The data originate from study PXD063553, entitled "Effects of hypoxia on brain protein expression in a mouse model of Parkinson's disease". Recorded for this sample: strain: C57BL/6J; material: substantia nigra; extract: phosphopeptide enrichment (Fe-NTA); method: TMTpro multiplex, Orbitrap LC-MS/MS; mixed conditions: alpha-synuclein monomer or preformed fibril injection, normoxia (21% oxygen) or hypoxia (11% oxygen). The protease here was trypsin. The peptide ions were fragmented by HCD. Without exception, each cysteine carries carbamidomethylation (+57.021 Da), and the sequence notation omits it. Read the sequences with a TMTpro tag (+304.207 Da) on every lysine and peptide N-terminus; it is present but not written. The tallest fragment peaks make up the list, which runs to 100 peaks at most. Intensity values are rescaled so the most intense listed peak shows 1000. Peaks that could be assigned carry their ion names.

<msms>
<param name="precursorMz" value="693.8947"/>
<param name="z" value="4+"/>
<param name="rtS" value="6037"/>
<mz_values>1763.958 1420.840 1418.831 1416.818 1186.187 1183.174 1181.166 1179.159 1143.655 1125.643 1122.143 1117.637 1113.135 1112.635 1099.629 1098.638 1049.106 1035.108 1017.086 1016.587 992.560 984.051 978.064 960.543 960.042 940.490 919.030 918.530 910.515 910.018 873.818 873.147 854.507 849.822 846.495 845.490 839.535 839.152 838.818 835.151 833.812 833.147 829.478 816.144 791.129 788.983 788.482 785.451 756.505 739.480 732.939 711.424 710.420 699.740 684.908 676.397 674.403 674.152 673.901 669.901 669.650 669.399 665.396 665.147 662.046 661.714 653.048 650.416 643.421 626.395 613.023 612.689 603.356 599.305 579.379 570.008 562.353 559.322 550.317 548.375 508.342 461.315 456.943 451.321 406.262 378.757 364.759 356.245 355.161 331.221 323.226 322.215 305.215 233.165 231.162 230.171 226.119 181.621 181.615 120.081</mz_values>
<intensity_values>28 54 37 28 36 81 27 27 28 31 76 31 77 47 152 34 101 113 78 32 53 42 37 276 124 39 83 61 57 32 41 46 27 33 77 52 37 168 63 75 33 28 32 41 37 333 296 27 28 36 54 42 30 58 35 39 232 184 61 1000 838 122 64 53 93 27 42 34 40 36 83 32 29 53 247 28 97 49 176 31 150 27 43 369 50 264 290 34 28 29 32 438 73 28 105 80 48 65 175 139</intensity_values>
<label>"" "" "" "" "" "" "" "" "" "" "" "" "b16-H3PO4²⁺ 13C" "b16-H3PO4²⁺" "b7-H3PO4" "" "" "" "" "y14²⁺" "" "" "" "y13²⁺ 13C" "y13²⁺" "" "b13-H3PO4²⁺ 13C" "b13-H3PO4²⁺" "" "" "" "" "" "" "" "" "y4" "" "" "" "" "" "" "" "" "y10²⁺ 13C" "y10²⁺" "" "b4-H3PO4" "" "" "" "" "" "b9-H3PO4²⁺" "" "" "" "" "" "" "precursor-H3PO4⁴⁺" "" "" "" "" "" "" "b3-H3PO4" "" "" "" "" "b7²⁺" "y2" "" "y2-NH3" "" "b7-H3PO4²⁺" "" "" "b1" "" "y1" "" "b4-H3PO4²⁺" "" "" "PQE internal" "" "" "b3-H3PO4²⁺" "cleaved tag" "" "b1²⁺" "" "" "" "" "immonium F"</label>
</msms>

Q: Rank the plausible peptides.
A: RLS[+79.9663]LPMDIRLPQEFLQK, probability 0.99

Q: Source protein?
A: Cyclin-dependent kinase 18 (Cdk18, Q04899), residues 73 to 89.